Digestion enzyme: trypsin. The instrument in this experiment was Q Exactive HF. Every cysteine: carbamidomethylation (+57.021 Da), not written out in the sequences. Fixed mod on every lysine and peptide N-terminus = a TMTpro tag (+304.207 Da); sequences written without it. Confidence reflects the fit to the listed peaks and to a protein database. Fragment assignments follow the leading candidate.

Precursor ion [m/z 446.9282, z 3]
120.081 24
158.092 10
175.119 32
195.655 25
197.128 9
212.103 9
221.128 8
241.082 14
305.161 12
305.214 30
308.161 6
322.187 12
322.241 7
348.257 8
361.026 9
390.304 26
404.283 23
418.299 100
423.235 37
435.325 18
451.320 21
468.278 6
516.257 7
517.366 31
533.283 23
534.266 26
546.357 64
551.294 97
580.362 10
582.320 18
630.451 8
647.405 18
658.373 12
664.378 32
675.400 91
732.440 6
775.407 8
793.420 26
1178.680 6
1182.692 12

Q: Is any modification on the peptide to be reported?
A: No, nothing to report.

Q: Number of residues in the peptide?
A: 8 amino acid residues.

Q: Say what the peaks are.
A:
ion	m/z
y1	175.119
y2	322.187
y3	423.235
y4	551.294
y5	664.378
y6	793.420
b1	418.299
b2	546.357
b3	675.400
y1-17	158.092
y2-17	305.161
y4-18	533.283
y4-17	534.266
y6-18	775.407
b3-17	658.373
a1	390.304
a3	647.405
immonium F	120.081
intact tag	305.214

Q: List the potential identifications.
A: IQEIQTFR - firm, 99%

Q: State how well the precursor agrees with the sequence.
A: From the calculated m/z, 446.9282, an error of 0.0 ppm follows.

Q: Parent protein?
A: Adenylyl cyclase-associated protein 2 (Cap2, P52481), residues 115 to 122.

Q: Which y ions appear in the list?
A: y1, y2, y3, y4, y5 and y6.